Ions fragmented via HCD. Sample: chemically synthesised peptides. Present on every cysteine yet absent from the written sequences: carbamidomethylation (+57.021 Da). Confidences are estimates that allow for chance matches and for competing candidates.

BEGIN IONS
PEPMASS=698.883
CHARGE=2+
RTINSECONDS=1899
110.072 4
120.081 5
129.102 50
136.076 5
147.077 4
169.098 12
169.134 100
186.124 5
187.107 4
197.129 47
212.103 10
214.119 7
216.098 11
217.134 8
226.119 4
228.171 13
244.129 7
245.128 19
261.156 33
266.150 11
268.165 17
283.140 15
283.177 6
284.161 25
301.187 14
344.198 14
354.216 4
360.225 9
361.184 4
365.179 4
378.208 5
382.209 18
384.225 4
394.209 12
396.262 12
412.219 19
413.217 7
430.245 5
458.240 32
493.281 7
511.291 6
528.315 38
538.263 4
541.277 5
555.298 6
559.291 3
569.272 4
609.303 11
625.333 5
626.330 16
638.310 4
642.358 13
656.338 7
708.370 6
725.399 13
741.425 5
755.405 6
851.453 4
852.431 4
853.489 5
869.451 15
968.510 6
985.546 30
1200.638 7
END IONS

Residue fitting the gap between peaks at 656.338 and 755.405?
A difference of 99.067 is observed; it matches valine (V), residue mass 99.068.

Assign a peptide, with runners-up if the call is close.
* PVSQPFVNPAVKN | 0.99

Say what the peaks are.
120.08 (Imm-F), 169.10 (internal-PA), 169.13 (a2), 186.12 (internal-VN-CO), 187.11 (internal-VS), 197.13 (b2), 212.10 (internal-NP), 214.12 (internal-VN), 216.10 (internal-SQ), 217.13 (internal-PF-CO), 226.12 (internal-QP), 228.17 (internal-VK), 244.13 (y2-NH3), 245.13 (internal-PF), 261.16 (y2), 266.15 (b3-H2O), 268.17 (internal-PAV), 283.14 (internal-NPA), 284.16 (b3), 344.20 (internal-PFV), 360.23 (y3), 382.21 (internal-VNPA), 384.23 (a4), 394.21 (b4-H2O), 396.26 (internal-PAVK), 412.22 (b4), 458.24 (internal-PFVN), 493.28 (y9++), 511.29 (y5-NH3), 528.32 (y5), 625.33 (y6-NH3), 626.33 (internal-PFVNPA), 642.36 (y6), 656.34 (b6), 741.43 (y7), 755.41 (b7), 852.43 (b8-NH3), 869.45 (b8), 985.55 (y9), 1200.64 (y11)

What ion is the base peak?
That's a2 at m/z 169.134, in other words the first 2 residues (PV), charge 1+, minus CO.

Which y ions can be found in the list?
y2, y3, y5, y6, y7, y9 and y11.

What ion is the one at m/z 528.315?
The m/z 528.315 peak is y5, meaning the last 5 residues (PAVKN), charge 1+.

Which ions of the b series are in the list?
b2, b3, b4, b6, b7 and b8.